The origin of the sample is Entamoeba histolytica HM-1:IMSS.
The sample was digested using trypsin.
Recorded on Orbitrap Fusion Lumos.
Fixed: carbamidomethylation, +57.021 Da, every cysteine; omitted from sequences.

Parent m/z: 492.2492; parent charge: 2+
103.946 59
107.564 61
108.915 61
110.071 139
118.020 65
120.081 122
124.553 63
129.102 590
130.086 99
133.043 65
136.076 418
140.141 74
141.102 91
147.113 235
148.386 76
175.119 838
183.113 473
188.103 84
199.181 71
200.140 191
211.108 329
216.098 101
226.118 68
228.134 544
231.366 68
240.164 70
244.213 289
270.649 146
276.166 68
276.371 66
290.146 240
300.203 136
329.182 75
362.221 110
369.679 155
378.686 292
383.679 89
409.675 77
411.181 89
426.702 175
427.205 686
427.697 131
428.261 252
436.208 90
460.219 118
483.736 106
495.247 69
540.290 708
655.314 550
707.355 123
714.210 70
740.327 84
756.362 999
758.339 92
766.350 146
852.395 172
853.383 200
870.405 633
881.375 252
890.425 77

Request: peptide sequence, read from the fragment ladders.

The precursor, m/z 492.2492 with charge state 2+, has neutral mass 982.484 Da.

y ladder (C-terminus first), start = water + proton (19.018):
y1 175.119: +156.101 = R
y2 290.146: +115.027 = D
y3 427.205: +137.059 = H
y4 540.290: +113.085 = L/I
y5 655.314: +115.024 = D
y6 756.362: +101.048 = T
y7 870.405: +114.043 = N
From the last y ion up to MH+: 113.09 = L/I

The b series goes from the N-terminus, and its starting value is a proton (1.007):
b2 228.134: +227.127 = a gap that could be A + R, or L/I + N, or Q + V
b3 329.182: +101.048 = T

Matched to LNTDIHDR, 982.483 Da calc. These steps cannot tell L from I.

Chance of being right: 99%
Interpreted peaks:
* 110.071 = imm(H)
* 175.119 = y1
* 188.103 = int(NT-CO)
* 200.140 = a2
* 211.108 = b2-NH3
* 216.098 = int(NT)
* 228.134 = b2
* 270.649 = y4^2+
* 290.146 = y2
* 329.182 = b3
* 369.679 = y6-H2O^2+
* 378.686 = y6^2+
* 426.702 = y7-H2O^2+
* 427.205 = y3
* 483.736 = prec-NH3^2+
* 540.290 = y4
* 655.314 = y5
* 756.362 = y6
* 852.395 = y7-H2O
* 853.383 = y7-NH3
* 870.405 = y7